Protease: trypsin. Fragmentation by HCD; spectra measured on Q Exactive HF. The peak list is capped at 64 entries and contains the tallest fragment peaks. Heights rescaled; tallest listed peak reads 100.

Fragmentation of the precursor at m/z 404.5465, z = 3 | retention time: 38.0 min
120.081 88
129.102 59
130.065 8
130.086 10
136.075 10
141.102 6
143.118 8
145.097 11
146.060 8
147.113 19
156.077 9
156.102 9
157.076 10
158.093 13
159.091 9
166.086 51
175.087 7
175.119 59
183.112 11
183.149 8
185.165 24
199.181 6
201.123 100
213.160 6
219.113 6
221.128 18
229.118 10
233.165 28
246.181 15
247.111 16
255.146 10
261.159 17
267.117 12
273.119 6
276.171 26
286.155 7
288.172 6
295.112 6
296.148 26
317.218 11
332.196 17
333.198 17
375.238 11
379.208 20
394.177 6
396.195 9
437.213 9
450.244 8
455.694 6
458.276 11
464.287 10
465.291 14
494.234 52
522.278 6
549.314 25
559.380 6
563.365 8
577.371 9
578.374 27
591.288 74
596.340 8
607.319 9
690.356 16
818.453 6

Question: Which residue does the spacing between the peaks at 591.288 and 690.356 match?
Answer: Gap 99.068: valine (V), residue mass 99.068.

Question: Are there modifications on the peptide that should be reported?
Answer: Yes. On the peptide: oxidation on M2.

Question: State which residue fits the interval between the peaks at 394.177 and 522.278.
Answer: The spacing of 128.101 matches lysine (K), whose residue mass is 128.095.

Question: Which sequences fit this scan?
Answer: VM(+15.99)FKVPGFDR (0.99)

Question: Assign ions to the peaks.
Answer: 120.081 (Imm-F), 158.093 (y1-NH3), 175.119 (y1), 183.112 (b2-CH4SO), 219.113 (y3++), 247.111 (b2), 273.119 (y2-NH3), 296.148 (y5++), 375.238 (FKV internal), 379.208 (b7-H2O++), 394.177 (b3), 437.213 (y3), 458.276 (b4-CH4SO), 494.234 (y4), 522.278 (b4), 591.288 (y5), 690.356 (y6), 818.453 (y7)

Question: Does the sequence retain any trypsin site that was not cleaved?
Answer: missed=1; after K4.

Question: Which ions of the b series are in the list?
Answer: b2, b3 and b4.